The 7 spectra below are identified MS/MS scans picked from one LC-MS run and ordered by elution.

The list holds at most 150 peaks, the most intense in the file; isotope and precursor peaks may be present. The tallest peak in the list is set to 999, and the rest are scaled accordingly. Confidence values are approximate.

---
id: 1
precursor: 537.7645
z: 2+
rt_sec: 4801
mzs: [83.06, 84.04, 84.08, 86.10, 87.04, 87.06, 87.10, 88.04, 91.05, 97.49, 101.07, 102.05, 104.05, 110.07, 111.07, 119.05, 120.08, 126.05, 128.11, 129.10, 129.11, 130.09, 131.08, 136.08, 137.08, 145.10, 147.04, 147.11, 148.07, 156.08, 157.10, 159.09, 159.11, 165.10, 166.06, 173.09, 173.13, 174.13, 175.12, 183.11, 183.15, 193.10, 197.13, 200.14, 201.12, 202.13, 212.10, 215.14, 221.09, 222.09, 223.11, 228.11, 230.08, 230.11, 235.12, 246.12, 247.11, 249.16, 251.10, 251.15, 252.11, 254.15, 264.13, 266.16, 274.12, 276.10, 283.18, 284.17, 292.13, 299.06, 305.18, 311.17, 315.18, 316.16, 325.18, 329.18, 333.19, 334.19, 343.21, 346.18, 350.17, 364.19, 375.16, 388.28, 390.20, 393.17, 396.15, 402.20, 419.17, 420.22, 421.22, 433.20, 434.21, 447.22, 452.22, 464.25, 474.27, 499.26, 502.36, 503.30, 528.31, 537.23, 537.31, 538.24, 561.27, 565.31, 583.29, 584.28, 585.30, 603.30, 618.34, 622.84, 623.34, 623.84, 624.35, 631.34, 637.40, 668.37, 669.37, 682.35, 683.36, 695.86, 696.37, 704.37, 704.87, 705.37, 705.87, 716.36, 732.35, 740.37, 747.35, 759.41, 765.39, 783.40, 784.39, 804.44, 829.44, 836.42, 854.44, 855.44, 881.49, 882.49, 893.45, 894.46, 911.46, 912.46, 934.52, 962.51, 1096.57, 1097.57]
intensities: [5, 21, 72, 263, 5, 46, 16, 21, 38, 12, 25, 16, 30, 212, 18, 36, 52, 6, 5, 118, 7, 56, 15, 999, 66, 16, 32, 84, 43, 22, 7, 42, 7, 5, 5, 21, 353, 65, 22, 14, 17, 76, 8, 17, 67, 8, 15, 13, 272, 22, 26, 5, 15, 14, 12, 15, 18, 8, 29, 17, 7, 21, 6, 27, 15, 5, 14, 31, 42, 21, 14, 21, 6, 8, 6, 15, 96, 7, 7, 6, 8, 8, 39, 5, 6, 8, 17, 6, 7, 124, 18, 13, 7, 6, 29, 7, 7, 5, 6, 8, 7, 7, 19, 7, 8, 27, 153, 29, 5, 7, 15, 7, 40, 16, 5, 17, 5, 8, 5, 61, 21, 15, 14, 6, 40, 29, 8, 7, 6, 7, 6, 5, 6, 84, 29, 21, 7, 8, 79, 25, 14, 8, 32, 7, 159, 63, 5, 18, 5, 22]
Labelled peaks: immonium K-17 84.08, y1-18 129.10, y1-17 130.09, immonium Y 136.08, immonium Y M+1 137.08, internal AT-28 145.10, y1 147.11, immonium W 159.09, internal AT 173.09, internal TV-28 173.13, internal TV-28 M+1 174.13, internal TV-18 183.11, a2 193.10, internal TV 201.12, internal TV M+1 202.13, internal GAT-18 212.10, b2 221.09, b2 M+1 222.09, internal YS-28 223.11, internal GAT 230.11, internal YS 251.10, internal YS M+1 252.11, a3 264.13, b3-18 274.12, b3 292.13, y2-18 315.18, y2-17 316.16, internal GATV 329.18, y2 333.19, y2 M+1 334.19, internal TVY-18 346.18, internal VYS 350.17, internal TVY 364.19, b4-18 375.16, b4 393.17, y3 420.22, y3 M+1 421.22, y8-18(2+) 447.22, y4 583.29, y4 M+1 584.28, y5 682.35, y5 M+1 683.36, y6-18 765.39, y6 783.40, y7-18 836.42, y7 854.44, y7 M+1 855.44, y8-18 893.45, y8-18 M+1 894.46, y8 911.46, y8 M+1 912.46
Peptide call: YGATVYSWK (high)
Modifications: none; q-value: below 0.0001; Protein match: Glucose-6-phosphate 1-epimerase (YMR099C, Q03161); Stretches of unproven order: none
Probably co-isolated: HLSNILSNEEGIER, charge 3, m/z 537.61; its peaks: y1 175.12, b2 251.15, b4 452.22, b5 565.31, y5 603.30, y6 732.35

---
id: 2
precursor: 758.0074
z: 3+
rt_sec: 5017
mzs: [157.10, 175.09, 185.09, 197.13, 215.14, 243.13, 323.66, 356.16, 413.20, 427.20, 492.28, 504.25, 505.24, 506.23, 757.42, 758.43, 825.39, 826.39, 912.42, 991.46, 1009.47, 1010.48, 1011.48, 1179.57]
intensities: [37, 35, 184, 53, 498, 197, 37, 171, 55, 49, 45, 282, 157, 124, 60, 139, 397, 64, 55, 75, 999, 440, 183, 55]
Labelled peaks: internal PS-28 157.10, internal PS 185.09, a2 215.14, b2 243.13, b3-18 356.16, y7(2+) 413.20, b4-18 427.20, y4 504.25, y9(2+) 505.24, internal PSPSH 506.23, y7 825.39, y7 M+1 826.39, y8 912.42, y9-18 991.46, y9 1009.47, y9 M+1 1010.48, y9 M+2 1011.48, y11 1179.57
Peptide call: EIMATTTDDDGIPSPSHPMEK (fairly high)
Modifications: none; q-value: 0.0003; Protein match: High-affinity nicotinic acid transporter (TNA1, P53322); Stretches of unproven order: E1-I2, M3-D10, G11-I12, P15-H17, P18-K21

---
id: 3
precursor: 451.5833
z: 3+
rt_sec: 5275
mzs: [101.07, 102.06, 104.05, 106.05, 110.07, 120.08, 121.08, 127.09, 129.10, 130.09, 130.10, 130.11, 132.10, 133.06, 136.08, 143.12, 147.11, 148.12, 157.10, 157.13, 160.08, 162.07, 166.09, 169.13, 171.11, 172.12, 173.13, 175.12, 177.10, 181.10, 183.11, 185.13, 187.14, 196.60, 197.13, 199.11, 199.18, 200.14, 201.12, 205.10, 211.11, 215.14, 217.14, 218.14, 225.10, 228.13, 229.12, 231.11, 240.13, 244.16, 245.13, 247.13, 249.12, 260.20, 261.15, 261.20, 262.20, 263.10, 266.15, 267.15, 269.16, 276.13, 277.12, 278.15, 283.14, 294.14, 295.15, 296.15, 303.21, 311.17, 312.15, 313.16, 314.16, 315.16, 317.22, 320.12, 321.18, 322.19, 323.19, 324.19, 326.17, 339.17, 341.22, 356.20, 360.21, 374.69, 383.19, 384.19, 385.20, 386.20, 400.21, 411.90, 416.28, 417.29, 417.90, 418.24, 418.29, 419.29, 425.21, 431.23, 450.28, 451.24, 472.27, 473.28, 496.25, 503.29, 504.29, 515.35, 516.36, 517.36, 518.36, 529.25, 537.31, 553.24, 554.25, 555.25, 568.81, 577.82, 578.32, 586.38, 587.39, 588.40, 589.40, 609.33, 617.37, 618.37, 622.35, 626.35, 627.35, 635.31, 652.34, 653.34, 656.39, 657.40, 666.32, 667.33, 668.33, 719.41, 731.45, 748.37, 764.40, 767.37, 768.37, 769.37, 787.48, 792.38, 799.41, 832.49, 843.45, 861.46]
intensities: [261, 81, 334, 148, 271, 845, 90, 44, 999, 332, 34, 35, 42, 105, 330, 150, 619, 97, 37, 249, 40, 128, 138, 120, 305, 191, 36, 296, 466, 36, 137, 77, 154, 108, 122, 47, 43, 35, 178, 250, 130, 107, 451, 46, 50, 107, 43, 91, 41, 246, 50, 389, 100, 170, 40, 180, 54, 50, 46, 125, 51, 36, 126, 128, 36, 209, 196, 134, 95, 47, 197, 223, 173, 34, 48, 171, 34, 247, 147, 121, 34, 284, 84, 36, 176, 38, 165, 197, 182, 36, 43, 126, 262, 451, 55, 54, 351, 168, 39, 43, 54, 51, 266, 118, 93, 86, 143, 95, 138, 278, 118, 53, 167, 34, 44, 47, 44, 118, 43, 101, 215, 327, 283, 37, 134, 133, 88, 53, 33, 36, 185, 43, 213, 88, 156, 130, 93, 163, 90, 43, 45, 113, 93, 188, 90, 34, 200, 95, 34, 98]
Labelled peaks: immonium M 104.05, immonium H 110.07, y1-18 129.10, y1-17 130.09, y1-18 M+1 130.11, y1 147.11, y1 M+1 148.12, a2 171.11, b2-18 181.10, b2 199.11, a3 228.13, y2 278.15, b5 384.19, y12(3+) 417.90, b9(2+) 425.21, y11-18(2+) 568.81, y11(2+) 577.82, y11(2+) M+1 578.32, y12(2+) 626.35, y6 731.45, y7 832.49
Peptide call: TPGGAHTLNILMK (high)
Modifications: none; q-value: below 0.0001; Protein match: Uncharacterized protein YNL193W (YNL193W, P53870); Stretches of unproven order: G3-A5, L8-N9
Probably co-isolated: C(+45.99)KEFFDSFKR, charge 3, m/z 451.54; its peaks: y1 175.12, y2 303.21, y3 450.28, y4 537.31, y5 652.34, y6 799.41

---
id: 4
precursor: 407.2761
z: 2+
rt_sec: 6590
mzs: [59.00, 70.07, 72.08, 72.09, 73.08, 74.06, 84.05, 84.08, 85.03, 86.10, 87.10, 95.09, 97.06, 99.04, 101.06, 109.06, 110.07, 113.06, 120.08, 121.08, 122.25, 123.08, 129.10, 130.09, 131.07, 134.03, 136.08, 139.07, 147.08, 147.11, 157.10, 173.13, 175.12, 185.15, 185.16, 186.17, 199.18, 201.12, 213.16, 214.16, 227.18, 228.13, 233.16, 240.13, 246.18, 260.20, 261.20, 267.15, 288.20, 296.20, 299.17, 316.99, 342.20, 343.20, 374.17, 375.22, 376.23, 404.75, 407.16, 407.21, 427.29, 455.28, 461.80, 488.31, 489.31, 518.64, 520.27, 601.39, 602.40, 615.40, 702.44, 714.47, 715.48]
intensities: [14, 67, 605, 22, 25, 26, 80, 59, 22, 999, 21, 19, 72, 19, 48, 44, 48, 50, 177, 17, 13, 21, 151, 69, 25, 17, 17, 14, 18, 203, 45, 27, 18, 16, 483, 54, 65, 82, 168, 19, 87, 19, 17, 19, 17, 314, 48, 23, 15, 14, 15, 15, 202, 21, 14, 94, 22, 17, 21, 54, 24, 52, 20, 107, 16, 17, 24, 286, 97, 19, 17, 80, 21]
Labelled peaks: immonium V 72.08, immonium V M+1 73.08, immonium K-17 84.08, immonium L/I 86.10, immonium L/I M+1 87.10, y1-18 129.10, y1-17 130.09, y1 147.11, a2 185.16, a2 M+1 186.17, internal LI-28 199.18, b2 213.16, b2 M+1 214.16, internal LI 227.18, y2 260.20, y2 M+1 261.20, internal ILD 342.20, internal ILD M+1 343.20, y3 375.22, y3 M+1 376.23, internal LILD 455.28, y4 488.31, y4 M+1 489.31, y5 601.39, y5 M+1 602.40, y6 714.47, y6 M+1 715.48
Peptide call: VLILDIK (high)
Modifications: none; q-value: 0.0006; Protein match: Protein SLY1 (SLY1, P22213); Stretches of unproven order: none

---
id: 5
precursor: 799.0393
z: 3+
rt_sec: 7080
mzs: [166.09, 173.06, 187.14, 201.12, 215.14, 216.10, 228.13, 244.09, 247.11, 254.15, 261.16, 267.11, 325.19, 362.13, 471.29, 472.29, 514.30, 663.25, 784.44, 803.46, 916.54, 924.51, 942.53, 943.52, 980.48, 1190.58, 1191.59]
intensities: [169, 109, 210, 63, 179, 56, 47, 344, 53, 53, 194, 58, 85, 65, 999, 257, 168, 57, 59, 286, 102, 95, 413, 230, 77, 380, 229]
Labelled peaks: internal TI-28 187.14, internal TI 215.14, internal LN 228.13, b2 247.11, y2 261.16, internal PLN 325.19, b3 362.13, y4 471.29, y4 M+1 472.29, b5 663.25, y7 784.44, y9-18 924.51, y9 942.53, y9 M+1 943.52
Peptide call: VM(+15.99)DWDSTSADDTIGTAEIPLNK (fairly high)
Modifications: oxidation on M2; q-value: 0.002; Protein match: Tricalbin-1 (TCB1, Q12466); Stretches of unproven order: V1-M2, W4-D5, S6-I13, G14-T15, A16-I18, P19-L20, N21-K22

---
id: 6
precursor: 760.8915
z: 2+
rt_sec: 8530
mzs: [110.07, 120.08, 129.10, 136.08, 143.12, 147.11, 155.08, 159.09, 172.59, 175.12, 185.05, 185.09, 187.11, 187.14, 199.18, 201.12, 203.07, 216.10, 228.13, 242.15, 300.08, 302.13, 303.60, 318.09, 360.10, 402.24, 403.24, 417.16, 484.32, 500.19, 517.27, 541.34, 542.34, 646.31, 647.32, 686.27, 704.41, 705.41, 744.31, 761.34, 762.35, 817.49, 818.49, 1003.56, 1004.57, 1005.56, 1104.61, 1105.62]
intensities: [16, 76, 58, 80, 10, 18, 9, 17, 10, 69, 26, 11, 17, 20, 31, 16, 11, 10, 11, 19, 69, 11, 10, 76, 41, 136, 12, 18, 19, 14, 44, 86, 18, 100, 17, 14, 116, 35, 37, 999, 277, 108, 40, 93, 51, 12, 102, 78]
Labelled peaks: immonium Y 136.08, internal GP 155.08, immonium W 159.09, y1 175.12, b2-18 185.05, internal VT 201.12, b2 203.07, b3-18 300.08, internal SDV 302.13, b3 318.09, b4 417.16, y4 484.32, b5-18 500.19, y5 541.34, y5 M+1 542.34, b6-18 686.27, y6 704.41, y6 M+1 705.41, y7 817.49, y7 M+1 818.49, y8 1003.56, y8 M+1 1004.57, y9 1104.61, y9 M+1 1105.62
Peptide call: DSDVTWLYGPIVR (high)
Modifications: none; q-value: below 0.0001; Protein match: Resistance to glucose repression protein 1 (REG1, Q00816); Stretches of unproven order: D1-S2, P10-V12

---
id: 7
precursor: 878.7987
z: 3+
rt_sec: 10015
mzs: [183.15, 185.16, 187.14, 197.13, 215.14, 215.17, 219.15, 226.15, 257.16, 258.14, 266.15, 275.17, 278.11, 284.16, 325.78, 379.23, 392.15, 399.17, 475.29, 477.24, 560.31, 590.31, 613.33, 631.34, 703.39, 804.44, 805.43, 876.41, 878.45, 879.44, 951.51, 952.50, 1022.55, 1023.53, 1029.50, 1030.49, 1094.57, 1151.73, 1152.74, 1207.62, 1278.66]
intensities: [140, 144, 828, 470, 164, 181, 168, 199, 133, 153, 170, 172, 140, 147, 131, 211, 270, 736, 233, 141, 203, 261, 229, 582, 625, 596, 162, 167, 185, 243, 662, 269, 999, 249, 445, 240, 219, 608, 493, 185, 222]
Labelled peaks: a2 187.14, b2-18 197.13, b2 215.14, y2-18 257.16, y2-17 258.14, internal PVS-18 266.15, y2 275.17, internal PVS 284.16, internal PWD 399.17, y4 475.29, y5 590.31, internal PVSIYA 631.34, y6 703.39, y7 804.44, y8 951.51, y9 1022.55, y11 1207.62, y12 1278.66
Peptide call: TIPVSIYAPWDIANAAFTLDTVQK (fairly high)
Modifications: none; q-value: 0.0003; Protein match: Protein TMA108 (TMA108, P40462); Stretches of unproven order: T1-I2, P3-I12, N14-A15, T21-V22, Q23-K24

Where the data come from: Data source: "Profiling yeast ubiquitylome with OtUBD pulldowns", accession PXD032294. Organism of origin: Saccharomyces cerevisiae. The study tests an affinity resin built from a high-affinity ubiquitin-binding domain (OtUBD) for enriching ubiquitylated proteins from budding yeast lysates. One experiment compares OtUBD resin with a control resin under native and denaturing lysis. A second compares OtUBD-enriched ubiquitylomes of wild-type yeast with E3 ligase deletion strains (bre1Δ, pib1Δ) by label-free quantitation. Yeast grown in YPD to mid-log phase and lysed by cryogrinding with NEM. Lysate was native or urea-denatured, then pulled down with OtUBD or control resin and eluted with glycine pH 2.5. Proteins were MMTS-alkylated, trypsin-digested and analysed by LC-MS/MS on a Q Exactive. Sample details: material: whole cell lysate, affinity pulldown eluate; medium: YPD; time: mid-exponential phase. The sample was digested using trypsin. The spectra were recorded on Q Exactive.